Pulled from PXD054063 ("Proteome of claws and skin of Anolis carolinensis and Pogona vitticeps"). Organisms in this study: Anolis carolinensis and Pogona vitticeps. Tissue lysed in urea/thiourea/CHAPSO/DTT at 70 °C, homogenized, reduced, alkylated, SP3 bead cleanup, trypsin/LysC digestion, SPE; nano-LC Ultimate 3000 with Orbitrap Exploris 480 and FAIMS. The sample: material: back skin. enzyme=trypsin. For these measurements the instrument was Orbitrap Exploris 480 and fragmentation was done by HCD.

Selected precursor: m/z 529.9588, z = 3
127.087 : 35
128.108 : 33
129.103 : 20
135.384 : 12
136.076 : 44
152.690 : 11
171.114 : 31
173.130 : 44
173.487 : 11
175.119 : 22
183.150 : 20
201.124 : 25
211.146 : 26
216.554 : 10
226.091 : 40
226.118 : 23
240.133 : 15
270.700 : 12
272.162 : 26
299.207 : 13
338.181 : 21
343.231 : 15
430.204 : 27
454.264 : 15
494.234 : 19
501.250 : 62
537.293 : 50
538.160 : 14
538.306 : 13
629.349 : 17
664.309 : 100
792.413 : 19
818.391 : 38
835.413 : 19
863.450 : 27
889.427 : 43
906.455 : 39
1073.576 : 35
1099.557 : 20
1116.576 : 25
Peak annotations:
| m/z | ion |
|---|---|
| 175.119 | y1 +R |
| 338.181 | y2 +Y |
| 501.250 | y3 +Y |
| 664.309 | y4 +Y |
| 835.413 | y5 +K[Carbamyl] |
| 906.455 | y6 +A |
| 1116.576 | y8 +PL |
| 201.124 | b2 +VT |
| 818.391 | y5-NH3 |
| 889.427 | y6-NH3 |
| 1099.557 | y8-NH3 |
| 240.133 | b3-H2O |
| 454.264 | b5-H2O |
| 173.130 | a2 |
| 171.114 | internal GL |
| 183.150 | internal PL-CO |
| 211.146 | internal PL |
| 272.162 | internal TGL |
| 136.076 | imm(Y) |
Ranked matches:
1. VTGLTPLAK[Carbamyl]YYYR [90%]
Molecular formula: C75H114N18O20
Mass error: +5.6 ppm
Bonds covered: 8 of 12
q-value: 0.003
From protein: Titin (TTN, A0ABM5EUM0)
Taxon: Pogona vitticeps
Precursor neutral mass: 1586.855 Da
Residues the ladder does not order: V1-T2, G3-T5, P6-L7